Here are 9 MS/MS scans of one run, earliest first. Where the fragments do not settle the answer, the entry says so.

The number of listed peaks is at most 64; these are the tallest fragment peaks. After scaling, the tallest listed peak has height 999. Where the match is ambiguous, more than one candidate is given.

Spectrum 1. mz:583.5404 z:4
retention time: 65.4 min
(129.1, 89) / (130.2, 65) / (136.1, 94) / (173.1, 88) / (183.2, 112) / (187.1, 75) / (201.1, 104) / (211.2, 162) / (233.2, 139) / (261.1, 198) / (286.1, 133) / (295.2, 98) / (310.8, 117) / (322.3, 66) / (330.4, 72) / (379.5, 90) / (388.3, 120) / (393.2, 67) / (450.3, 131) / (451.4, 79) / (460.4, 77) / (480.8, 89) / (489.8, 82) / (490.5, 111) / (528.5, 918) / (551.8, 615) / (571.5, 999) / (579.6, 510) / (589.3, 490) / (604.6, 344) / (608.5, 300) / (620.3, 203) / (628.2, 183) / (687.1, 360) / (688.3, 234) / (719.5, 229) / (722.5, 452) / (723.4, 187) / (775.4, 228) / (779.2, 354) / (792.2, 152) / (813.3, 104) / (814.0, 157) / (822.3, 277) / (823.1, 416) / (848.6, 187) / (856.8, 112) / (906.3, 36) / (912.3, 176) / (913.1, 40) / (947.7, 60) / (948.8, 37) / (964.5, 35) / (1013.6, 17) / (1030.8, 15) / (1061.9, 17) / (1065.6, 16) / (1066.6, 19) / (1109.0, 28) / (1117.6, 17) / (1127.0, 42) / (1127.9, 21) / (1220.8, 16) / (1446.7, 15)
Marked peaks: 450.3 [y3 +FRK]; 261.1 [y4 2+ +A]; 620.3 [y5 +V]; 310.8 [y5 2+]; 687.1 [y11 2+]; 722.5 [y12 2+ +A]; 779.2 [y13 2+ +L]; 822.3 [y14 2+ +S]; 460.4 [b4]; 589.3 [b5 +E]; 775.4 [b7 +VS]; 388.3 [b7 2+]; 792.2 [b14 2+]; 856.8 [b15 2+ +E]; 906.3 [b16 2+ +V]; 129.1 [y1-H2O]; 813.3 [y14-H2O 2+]; 286.1 [y2-NH3 or b5-H2O 2+]; 295.2 [b5 2+ or b3-H2O]
Possible peptides: {"GRVFEVSLADLQNDEVAFRK plus a calcium ion in place of two protons (+37.947 Da), site not determined": "strong, 90%"}
Measured neutral mass: 2330.132 Da

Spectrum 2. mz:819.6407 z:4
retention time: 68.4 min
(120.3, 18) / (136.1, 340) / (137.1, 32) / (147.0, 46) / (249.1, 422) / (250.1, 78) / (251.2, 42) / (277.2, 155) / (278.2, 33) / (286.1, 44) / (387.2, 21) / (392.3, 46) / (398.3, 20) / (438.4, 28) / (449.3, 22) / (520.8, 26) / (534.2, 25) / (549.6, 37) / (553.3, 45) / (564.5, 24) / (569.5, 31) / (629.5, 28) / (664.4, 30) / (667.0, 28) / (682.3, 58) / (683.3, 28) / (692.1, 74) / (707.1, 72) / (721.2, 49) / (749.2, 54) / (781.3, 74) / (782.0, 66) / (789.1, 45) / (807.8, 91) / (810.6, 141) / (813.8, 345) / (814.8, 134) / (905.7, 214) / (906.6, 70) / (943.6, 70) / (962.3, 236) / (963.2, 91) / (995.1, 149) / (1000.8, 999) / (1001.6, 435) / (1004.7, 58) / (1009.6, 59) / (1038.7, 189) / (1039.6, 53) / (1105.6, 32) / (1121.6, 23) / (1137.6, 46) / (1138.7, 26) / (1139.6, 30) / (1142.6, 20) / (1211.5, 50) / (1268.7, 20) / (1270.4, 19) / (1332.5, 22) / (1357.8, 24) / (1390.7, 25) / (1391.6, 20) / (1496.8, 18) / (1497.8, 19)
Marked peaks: 147.0 [y1 +K]; 438.4 [y3 +YK]; 553.3 [y4 +D]; 682.3 [y5 +E]; 781.3 [y6 +V]; 1009.6 [y8 +DL]; 1137.6 [y9 +Q]; 569.5 [y9 2+]; 1268.7 [y10 +M]; 1497.8 [y12 +NN[Deamidated]]; 1357.8 [y23 2+]; 1000.8 [y26 3+ +DGL]; 277.2 [b2 +YL]; 392.3 [b3 +D]; 449.3 [b4 +G]; 1004.7 [b18 2+]; 664.4 [y5-H2O]; 249.1 [a2]; 905.7 [y23 3+ or y15-NH3 2+]; 136.1 [imm Y]; 683.3 [y5 M+1]; 1138.7 [y9 M+1]
Possible peptides: {"YLDGLTAERTSQNSELNN[Deamidated]MQDLVEDYKK": "very weak, 35%", "YLDGLTAERTSQNSELN[Deamidated]NMQDLVEDYKK": "very weak, 30%", "YLDGLTAERTSQN[Deamidated]SELNNMQDLVEDYKK": "very weak, 15%", "YLDGLTAERTSQ[Deamidated]NSELNNMQDLVEDYKK": "very weak, 10%"}
These differ only in where the modification sits.
From protein: Keratin, type II cytoskeletal 2 epidermal (KRT2, P35908); Measured neutral mass: 3274.534 Da

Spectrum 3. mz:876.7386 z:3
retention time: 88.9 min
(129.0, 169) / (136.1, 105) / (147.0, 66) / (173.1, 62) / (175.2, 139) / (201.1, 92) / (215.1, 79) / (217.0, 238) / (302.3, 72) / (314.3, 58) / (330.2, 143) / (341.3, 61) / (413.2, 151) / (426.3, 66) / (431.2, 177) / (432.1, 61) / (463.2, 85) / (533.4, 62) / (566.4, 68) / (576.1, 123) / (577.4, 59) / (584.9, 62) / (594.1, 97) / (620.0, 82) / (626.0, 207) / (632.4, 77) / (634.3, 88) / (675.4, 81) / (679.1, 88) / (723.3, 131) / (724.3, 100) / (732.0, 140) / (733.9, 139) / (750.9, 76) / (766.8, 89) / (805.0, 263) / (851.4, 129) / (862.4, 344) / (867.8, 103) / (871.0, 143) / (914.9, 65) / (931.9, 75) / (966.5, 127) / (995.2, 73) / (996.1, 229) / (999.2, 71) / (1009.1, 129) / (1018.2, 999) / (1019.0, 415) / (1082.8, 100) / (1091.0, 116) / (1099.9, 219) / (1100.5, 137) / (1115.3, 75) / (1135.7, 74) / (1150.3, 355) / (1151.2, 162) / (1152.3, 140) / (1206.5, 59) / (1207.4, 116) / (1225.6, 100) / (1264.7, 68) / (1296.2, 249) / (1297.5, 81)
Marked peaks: 175.2 [y1 +R]; 723.3 [y6]; 851.4 [y7 +K]; 426.3 [y7 2+]; 1018.2 [y18 2+]; 679.1 [y18 3+]; 1099.9 [y19 2+ +Y]; 1150.3 [y20 2+ +T]; 1206.5 [y21 2+ +I]; 805.0 [y21 3+]; 217.0 [b2 +TD]; 330.2 [b3 +I]; 431.2 [b4 +T]; 626.0 [b11 2+]; 675.4 [b12 2+ +V]; 732.0 [b13 2+ +I]; 1009.1 [y18-H2O 2+]; 413.2 [b4-H2O]; 566.4 [a5]; 966.5 [y8 or b9]; 871.0 [precursor-H2O 3+]; 136.1 [imm Y]; 432.1 [b4 M+1]
Possible peptides: {"TDITYPAGFMDVISIDKTGENFR plus a calcium ion in place of two protons (+37.947 Da), site not determined": "weak, 40%", "none of these": "weak, 60%"}
Measured neutral mass: 2627.194 Da

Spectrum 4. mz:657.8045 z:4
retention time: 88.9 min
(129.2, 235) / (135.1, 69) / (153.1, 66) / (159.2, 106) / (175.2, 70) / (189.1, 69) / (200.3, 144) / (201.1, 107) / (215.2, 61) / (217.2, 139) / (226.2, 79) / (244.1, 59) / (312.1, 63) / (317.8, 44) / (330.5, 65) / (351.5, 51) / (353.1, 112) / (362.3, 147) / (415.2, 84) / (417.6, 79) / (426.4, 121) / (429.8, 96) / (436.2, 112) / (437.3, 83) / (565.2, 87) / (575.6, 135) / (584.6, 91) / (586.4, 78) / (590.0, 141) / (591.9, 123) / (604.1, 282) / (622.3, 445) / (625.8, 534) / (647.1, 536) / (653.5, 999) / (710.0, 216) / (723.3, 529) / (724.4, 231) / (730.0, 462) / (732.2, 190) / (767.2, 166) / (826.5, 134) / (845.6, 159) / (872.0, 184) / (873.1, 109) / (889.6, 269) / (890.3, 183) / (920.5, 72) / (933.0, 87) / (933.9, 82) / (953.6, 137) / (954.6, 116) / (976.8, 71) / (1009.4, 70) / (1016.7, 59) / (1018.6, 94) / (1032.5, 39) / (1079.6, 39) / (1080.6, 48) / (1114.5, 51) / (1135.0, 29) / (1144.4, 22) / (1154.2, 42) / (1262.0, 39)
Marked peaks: 175.2 [y1 +R]; 436.2 [y3 +NF]; 565.2 [y4 +E]; 622.3 [y5 +G]; 723.3 [y6 +T]; 362.3 [y6 2+]; 426.4 [y7 2+ +K]; 647.1 [y17 3+]; 767.2 [y20 3+ +TYP]; 217.2 [b2 +TD]; 625.8 [b11 2+]; 732.2 [b13 2+ +VI]; 889.6 [b16 2+ +SID]; 953.6 [b17 2+ +K]; 1032.5 [b19 2+ +TG]; 1154.2 [b21 2+ +EN]; 189.1 [a2]; 604.1 [y15 3+ or y5-H2O]; 653.5 [precursor-H2O 4+]; 724.4 [y6 M+1]
Possible peptides: {"TDITYPAGFMDVISIDKTGENFR with a calcium ion in place of two protons (+37.947 Da) (unlocalised)": "strong, 90%"}
From protein: Small ribosomal subunit protein eS4 (Rps4x, P62702); Measured neutral mass: 2627.189 Da

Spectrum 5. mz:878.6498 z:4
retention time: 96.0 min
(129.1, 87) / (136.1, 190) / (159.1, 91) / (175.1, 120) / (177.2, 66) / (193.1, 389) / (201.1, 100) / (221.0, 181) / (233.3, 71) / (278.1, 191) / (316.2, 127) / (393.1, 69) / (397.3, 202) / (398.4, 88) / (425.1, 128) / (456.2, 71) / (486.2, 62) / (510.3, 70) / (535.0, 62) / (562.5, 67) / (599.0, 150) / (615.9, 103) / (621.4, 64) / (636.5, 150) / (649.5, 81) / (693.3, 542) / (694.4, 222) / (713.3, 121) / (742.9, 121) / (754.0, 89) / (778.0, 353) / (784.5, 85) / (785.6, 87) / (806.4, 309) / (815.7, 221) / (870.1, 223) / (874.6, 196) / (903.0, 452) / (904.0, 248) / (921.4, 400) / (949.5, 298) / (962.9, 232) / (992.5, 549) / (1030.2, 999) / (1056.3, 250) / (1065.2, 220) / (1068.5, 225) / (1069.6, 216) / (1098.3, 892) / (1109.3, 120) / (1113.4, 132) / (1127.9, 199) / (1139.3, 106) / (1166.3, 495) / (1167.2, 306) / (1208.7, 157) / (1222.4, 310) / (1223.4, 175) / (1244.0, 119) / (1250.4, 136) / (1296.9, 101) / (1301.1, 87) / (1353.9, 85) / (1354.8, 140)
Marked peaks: 175.1 [y1 +R]; 636.5 [y5]; 693.3 [y6 +G]; 806.4 [y7 +L]; 921.4 [y8 +D]; 1068.5 [y9 +F]; 535.0 [y9 2+]; 962.9 [y17 2+]; 1113.4 [y20 2+ +SSQ]; 992.5 [y26 3+]; 1030.2 [y27 3+ +I]; 1098.3 [y29 3+ +GF]; 221.0 [b2 +GY]; 278.1 [b3 +G]; 425.1 [b4 +F]; 1109.3 [b20 2+]; 1166.3 [b21 2+ +N]; 1222.4 [b22 2+ +L]; 1353.9 [b24 2+ +FD]; 193.1 [a2]; 510.3 [a5]; 136.1 [imm Y]; 694.4 [y6 M+1]
Possible peptides: {"GYGFIEYEKAQSSQDAVSSMNLFDLGGQYLR + a calcium ion in place of two protons (+37.947 Da) (site open)": "strong, 90%"}
From protein: Poly(U)-binding-splicing factor PUF60 (Puf60, Q3UEB3); Measured neutral mass: 3510.570 Da

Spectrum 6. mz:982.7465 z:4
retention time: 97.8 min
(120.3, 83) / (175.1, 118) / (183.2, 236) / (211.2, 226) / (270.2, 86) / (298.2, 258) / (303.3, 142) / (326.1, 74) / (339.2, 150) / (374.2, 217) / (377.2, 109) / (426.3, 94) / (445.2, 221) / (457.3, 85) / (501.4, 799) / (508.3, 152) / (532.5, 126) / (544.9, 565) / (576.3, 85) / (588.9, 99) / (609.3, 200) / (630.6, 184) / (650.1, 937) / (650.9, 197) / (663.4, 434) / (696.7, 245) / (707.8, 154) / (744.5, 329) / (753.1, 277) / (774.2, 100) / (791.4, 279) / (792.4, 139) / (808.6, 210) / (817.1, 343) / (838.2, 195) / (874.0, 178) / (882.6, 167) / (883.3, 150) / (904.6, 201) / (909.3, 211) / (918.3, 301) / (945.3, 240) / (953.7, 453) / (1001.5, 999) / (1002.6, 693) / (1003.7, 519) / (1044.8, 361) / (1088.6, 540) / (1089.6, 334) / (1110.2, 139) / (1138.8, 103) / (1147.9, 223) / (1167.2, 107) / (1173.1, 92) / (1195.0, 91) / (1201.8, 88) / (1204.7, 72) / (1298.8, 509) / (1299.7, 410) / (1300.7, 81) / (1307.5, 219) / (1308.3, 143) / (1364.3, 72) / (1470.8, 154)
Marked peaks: 175.1 [y1 +R]; 303.3 [y2 +Q]; 374.2 [y3 +A]; 445.2 [y4 +A]; 576.3 [y5 +M]; 663.4 [y6 +S]; 791.4 [y7 +Q]; 904.6 [y8 +L]; 1001.5 [y9 +P]; 501.4 [y9 2+]; 1088.6 [y10 +S]; 544.9 [y10 2+]; 1201.8 [y11 +L]; 1298.8 [y12 +P]; 650.1 [y12 2+]; 1470.8 [y14 +GD]; 838.2 [y16 2+ +GF]; 532.5 [b9 2+]; 588.9 [b10 2+ +L]; 696.7 [b12 2+ +TN]; 753.1 [b13 2+ +L]; 817.1 [b14 2+ +Q]; 882.6 [b15 2+ +M]; 918.3 [b16 2+ +A]; 953.7 [b17 2+ +A]; 326.1 [b3-NH3]; 1044.8 [b19-H2O 2+]; 120.3 [imm F]; 792.4 [y7 M+1]; 1002.6 [y9 M+1]; 1089.6 [y10 M+1]; 1299.7 [y12 M+1]
Possible peptides: {"QTIAHQQQQLTNLQMAAVTM[Oxidation]GFGDPLSPLQSMAAQR at M+1": "weak, 45%", "QTIAHQQQQLTNLQM[Oxidation]AAVTMGFGDPLSPLQSMAAQR at M+1": "very weak, 30%", "none of these": "very weak, 25%"}
These differ only in where the modification sits.
Measured neutral mass: 3926.957 Da (M+1 peak)

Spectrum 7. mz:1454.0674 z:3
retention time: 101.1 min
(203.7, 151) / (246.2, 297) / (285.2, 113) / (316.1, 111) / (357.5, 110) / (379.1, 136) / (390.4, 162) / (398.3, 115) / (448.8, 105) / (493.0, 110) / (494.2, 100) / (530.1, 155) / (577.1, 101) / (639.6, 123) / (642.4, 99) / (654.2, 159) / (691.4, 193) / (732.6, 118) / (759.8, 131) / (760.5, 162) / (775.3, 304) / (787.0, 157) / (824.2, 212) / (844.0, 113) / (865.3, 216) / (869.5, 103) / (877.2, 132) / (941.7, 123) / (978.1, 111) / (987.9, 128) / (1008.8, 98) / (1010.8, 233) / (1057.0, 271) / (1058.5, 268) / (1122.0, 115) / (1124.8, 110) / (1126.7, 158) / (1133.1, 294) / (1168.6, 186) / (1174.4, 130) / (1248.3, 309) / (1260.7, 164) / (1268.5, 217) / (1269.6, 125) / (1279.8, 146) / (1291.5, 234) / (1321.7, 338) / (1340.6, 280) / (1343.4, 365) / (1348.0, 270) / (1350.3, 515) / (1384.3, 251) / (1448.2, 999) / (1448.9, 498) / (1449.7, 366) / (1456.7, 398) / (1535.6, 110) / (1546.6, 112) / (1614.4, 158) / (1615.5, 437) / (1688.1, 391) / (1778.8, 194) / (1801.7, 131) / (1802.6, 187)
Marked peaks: 246.2 [y2 +VK]; 787.0 [y14 2+]; 1688.1 [y15 +N[Deamidated]]; 1546.6 [y28 2+]; 1778.8 [y32 2+]; 691.4 [b6]; 1279.8 [b23 2+]; 1801.7 [b32 2+]; 1456.7 [a13]; 1448.2 [precursor-H2O 3+]
Possible peptides: {"VLYDAEISQIHQSVTDTNVILSMDN[Deamidated]SRNLDLDSIIAEVK": "very weak, 35%", "VLYDAEISQIHQSVTDTNVILSMDNSRN[Deamidated]LDLDSIIAEVK": "very weak, 20%", "VLYDAEISQIHQSVTDTN[Deamidated]VILSMDNSRNLDLDSIIAEVK": "very weak, 15%", "VLYDAEISQIHQ[Deamidated]SVTDTNVILSMDNSRNLDLDSIIAEVK": "very weak, 10%", "none of these": "very weak, 20%"}
These differ only in where the modification sits.
Measured neutral mass: 4359.180 Da

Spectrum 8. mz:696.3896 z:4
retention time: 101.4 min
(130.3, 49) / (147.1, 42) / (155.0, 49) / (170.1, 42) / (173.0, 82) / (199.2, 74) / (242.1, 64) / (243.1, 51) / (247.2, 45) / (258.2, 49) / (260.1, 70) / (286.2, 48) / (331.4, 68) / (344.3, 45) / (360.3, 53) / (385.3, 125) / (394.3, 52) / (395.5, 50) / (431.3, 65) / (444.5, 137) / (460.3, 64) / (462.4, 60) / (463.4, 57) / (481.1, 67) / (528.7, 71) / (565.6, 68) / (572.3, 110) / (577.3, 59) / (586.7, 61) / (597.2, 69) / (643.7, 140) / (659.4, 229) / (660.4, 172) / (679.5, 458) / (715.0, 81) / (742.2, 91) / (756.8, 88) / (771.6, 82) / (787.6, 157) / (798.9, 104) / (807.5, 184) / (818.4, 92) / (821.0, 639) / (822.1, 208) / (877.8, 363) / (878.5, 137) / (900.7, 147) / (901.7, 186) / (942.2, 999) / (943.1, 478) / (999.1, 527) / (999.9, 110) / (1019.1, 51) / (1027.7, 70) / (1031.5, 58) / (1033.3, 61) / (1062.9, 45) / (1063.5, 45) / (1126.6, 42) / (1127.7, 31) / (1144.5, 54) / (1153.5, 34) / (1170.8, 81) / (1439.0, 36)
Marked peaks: 147.1 [y1 +K]; 260.1 [y2 +L]; 331.4 [y3 +A]; 444.5 [y4 +L]; 659.4 [y6 +SQ]; 787.6 [y7 +Q]; 394.3 [y7 2+]; 900.7 [y8 +L]; 742.2 [y19 3+]; 431.3 [b4]; 756.8 [b13 2+]; 821.0 [b14 2+ +E]; 877.8 [b15 2+ +I]; 942.2 [b16 2+ +E]; 1062.9 [b18 2+ +LQ]; 818.4 [b21 3+ +SQL]; 130.3 [y1-NH3]; 1439.0 [y13-NH3]; 199.2 [b2-H2O]; 572.3 [y5 or y10 2+]
Possible peptides: {"SEITELRRN[Deamidated]VQALEIELQSQLALK": "weak, 60%", "SEITELRRNVQ[Deamidated]ALEIELQSQLALK": "very weak, 30%"}
These differ only in where the modification sits.
From protein: Keratin, type I cytoskeletal 10 (KRT10, P13645); Measured neutral mass: 2781.529 Da

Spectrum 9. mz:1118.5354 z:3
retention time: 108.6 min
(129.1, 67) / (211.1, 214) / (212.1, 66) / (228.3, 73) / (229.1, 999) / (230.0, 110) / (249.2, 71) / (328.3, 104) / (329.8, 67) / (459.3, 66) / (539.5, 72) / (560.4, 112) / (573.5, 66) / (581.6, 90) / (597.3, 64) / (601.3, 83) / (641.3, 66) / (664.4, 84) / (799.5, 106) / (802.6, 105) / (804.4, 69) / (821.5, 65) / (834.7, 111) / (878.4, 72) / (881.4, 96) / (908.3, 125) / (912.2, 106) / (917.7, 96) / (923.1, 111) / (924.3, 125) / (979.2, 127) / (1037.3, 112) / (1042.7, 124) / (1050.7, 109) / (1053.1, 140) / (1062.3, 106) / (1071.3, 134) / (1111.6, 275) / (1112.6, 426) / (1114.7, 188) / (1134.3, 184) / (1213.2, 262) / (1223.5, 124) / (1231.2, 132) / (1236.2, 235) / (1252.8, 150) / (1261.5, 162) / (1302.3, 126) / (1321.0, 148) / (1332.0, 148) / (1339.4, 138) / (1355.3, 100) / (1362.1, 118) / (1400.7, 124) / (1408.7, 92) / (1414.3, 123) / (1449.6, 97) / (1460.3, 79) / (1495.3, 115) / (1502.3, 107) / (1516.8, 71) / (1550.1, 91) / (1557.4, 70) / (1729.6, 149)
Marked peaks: -
Possible peptides: none found
Measured neutral mass: 3352.584 Da

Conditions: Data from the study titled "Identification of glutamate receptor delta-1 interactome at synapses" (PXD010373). Source organism: Mus musculus. The study maps proteins that bind the glutamate receptor delta-1 (GluD1) at developing synapses, to explain how it organises inhibitory synapses. GluD1 was immunoprecipitated from synaptic membrane fractions of postnatal day 15 mouse brains in three independent replicates, each compared with a control pull-down using total rabbit IgG. The sample: strain: Swiss; material: brain synaptic membrane fraction; time: postnatal day 15; extract: immunoprecipitation, on-bead tryptic digest. Cleaved with trypsin. The instrument in this experiment was Orbitrap Fusion Lumos; ions were fragmented by HCD. The fragment scans are low resolution (about ±0.5 m/z).